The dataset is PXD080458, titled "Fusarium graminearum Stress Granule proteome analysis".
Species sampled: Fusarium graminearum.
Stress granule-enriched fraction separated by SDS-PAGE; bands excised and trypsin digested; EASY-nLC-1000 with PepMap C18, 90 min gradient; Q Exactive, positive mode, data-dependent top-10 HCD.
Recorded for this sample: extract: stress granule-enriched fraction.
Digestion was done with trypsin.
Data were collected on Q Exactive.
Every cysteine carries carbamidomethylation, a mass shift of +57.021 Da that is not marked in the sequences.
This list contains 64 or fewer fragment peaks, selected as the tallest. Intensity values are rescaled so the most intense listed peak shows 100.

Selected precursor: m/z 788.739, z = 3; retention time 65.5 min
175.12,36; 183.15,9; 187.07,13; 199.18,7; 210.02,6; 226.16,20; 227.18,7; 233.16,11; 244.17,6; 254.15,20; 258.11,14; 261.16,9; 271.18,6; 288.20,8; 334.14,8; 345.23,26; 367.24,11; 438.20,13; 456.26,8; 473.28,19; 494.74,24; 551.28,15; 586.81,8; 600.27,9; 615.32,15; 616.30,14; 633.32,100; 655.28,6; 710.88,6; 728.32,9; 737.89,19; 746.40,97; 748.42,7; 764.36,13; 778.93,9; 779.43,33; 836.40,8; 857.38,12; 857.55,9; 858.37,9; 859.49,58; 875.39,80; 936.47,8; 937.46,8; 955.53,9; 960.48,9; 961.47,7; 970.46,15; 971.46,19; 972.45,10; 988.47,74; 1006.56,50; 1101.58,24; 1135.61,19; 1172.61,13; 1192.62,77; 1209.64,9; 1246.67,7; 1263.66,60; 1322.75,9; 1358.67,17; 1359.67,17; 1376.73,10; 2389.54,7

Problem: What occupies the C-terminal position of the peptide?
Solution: R, that is, arginine.

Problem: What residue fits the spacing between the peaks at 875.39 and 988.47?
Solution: Taking the difference yields 113.08, in agreement with leucine or isoleucine (L/I), residue mass 113.08.

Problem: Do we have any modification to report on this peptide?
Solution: Modifications to report: none.

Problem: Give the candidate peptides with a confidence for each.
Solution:
  FPNTTGEQILAGEFLLCQGIR: very strong

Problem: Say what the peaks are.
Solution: 175.12 y1, 187.07 int GE, 199.18 int IL-CO, 227.18 int IL, 233.16 int FL-CO, 258.11 int EQ, 261.16 int FL, 271.18 y2-NH3, 288.20 y2, 334.14 int GEF, 345.23 y3, 456.26 y4-NH3, 473.28 y4, 600.27 int PNTTGE, 616.30 y5-NH3, 633.32 y5, 746.40 y6, 857.38 b8-H2O, 858.37 b8-NH3, 859.49 y7, 875.39 b8, 960.48 a9, 970.46 b9-H2O, 971.46 b9-NH3, 988.47 b9, 1006.56 y8, 1101.58 b10, 1135.61 y9, 1172.61 b11, 1192.62 y10, 1263.66 y11, 1358.67 b13, 1359.67 b13 13C, 1376.73 y12

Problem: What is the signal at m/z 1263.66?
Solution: You are looking at y11 at m/z 1263.66, which corresponds to the last 11 residues (AGEFLLCQGIR), charge 1+.

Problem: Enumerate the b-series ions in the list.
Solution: b8, b9, b10, b11 and b13.